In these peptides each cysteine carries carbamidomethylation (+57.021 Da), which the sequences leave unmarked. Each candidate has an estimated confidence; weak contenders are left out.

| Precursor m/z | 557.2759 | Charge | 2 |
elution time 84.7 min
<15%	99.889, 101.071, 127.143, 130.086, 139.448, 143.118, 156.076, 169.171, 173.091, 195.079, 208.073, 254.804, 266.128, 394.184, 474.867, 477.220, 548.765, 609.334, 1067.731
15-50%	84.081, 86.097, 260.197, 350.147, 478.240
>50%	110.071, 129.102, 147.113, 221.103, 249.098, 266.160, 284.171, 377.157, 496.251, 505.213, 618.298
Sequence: (-17.03)-QHQQIPDHK, secure
Formula: C48H72N16O15
Calculated monoisotopic mass: 1112.5363 Da
Explained intensity: 88%
Bond coverage: 6 of 8
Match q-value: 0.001
Observed mass: 1112.537 Da
Matched peaks: 84.081 imm K-NH3; 86.097 imm L/I; 101.071 imm Q; 110.071 imm H; 129.102 y_1-H2O; 130.086 y_1-NH3; 147.113 y_1; 221.103 a_2; 249.098 b_2; 266.160 y_2-H2O; 284.171 y_2; 350.147 internal PDH; 377.157 b_3; 394.184 internal HQQ; 477.220 a_4; 478.240 y_4-H2O; 496.251 y_4; 505.213 b_4; 548.765 precursor-NH3++; 609.334 y_5; 618.298 b_5

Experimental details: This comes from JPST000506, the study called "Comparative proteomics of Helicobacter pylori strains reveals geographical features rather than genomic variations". Experimental condition: organism: Helicobacter pylori. The protease here was trypsin.